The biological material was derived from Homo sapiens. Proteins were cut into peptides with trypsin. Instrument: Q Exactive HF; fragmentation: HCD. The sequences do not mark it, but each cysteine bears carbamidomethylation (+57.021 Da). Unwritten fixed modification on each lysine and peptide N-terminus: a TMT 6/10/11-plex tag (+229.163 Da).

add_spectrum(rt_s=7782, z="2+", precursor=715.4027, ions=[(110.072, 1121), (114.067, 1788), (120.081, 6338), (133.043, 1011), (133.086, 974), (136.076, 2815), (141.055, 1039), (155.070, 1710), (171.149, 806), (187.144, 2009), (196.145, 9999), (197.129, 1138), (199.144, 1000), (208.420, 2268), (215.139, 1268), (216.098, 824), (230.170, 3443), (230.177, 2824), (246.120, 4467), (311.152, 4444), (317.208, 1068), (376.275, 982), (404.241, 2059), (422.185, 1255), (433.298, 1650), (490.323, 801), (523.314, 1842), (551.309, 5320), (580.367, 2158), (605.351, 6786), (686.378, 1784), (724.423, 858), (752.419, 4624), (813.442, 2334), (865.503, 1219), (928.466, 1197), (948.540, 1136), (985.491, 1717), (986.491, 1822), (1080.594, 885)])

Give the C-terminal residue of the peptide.
A, alanine.

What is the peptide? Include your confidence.
FLDFITNIFA
Match confidence: secure, 98%
Not ruled out: none in contention

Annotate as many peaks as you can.
mz,ion
605.351,b3
120.081,immonium F
752.419,b4
230.170,cleaved tag
865.503,b5
948.540,b6-H2O
1080.594,b7
724.423,a4
490.323,b2

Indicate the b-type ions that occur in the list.
b2, b3, b4, b5 and b7.